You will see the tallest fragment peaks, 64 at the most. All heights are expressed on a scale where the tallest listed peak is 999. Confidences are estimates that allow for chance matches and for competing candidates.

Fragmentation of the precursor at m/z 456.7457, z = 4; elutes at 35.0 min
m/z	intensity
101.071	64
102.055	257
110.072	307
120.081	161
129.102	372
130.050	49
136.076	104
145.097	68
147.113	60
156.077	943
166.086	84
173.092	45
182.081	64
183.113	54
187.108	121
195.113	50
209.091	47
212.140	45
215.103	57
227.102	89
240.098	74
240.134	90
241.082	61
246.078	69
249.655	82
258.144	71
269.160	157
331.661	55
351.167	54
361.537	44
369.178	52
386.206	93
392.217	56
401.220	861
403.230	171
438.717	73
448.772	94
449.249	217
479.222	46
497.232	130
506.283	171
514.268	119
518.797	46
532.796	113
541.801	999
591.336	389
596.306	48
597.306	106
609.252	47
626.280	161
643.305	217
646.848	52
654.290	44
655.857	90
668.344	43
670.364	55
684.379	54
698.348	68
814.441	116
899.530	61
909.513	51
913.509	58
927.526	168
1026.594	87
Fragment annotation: 156.077 -> y1 | 269.160 -> y2 | 249.655 -> y4^2+ | 448.772 -> y7^2+ | 506.283 -> y8^2+ | 541.801 -> y9^2+ | 361.537 -> y9^3+ | 591.336 -> y10^2+ | 655.857 -> y11^2+ | 258.144 -> b2 | 386.206 -> b3 | 643.305 -> b5 | 532.796 -> y9-H2O^2+ | 646.848 -> y11-H2O^2+ | 240.134 -> b2-H2O | 369.178 -> b3-NH3 | 497.232 -> b4-NH3 | 626.280 -> b5-NH3 | 101.071 -> immonium Q | 102.055 -> immonium E | 110.072 -> immonium H
Sequences that fit:
* KEQQEVADRLETKLH [very strong]
Modifications: none
Matched intensity: 51%
Backbone bonds with an ion: 10 of 14
Observed mass: 1822.954 Da

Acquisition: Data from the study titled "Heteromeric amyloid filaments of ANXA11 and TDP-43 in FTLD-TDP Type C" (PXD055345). Sample from Homo sapiens. Sample conditions: material: prefrontal cortex, sarkosyl-insoluble filament extract; clinical group: FTLD-TDP type C; extract: sarkosyl-insoluble, chymotrypsin digest; fraction: 1. The sample was digested using chymotrypsin. Fragmentation was carried out by HCD, with Q Exactive Plus as the instrument.